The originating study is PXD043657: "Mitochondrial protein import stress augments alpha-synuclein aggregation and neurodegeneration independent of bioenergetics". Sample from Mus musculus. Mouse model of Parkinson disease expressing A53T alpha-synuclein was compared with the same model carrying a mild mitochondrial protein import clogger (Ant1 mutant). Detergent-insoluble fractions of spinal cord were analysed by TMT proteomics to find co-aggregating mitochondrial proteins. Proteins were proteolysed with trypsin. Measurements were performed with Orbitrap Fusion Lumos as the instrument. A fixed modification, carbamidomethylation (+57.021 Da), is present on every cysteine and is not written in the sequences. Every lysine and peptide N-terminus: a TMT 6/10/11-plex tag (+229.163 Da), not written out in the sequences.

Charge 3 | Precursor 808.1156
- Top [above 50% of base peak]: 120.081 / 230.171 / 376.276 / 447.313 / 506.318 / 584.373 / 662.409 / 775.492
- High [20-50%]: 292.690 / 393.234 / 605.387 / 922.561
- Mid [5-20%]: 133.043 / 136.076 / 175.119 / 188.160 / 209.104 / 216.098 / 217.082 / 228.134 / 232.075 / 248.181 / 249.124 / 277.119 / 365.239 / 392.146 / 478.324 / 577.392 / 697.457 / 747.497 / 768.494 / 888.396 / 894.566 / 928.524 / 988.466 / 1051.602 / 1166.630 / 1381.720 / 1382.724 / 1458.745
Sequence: EELHRDCLVLATATHAK (confidence 90%)
Mods: only the fixed ones; Chemical formula: C99[13C]8H178N28[15N]2O31S; Theoretical neutral mass: 2421.3204 Da; Mass error: +1.9 ppm; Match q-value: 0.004; Taxon: Mus musculus; Precursor neutral mass: 2421.325 Da
Annotated peaks: 447.313 y2+; 230.171 whole tag; 584.373 y3+; 376.276 y1+; 292.690 y3++; 1382.724 b9+ isotope; 133.043 immonium C(cam); 1381.720 b9+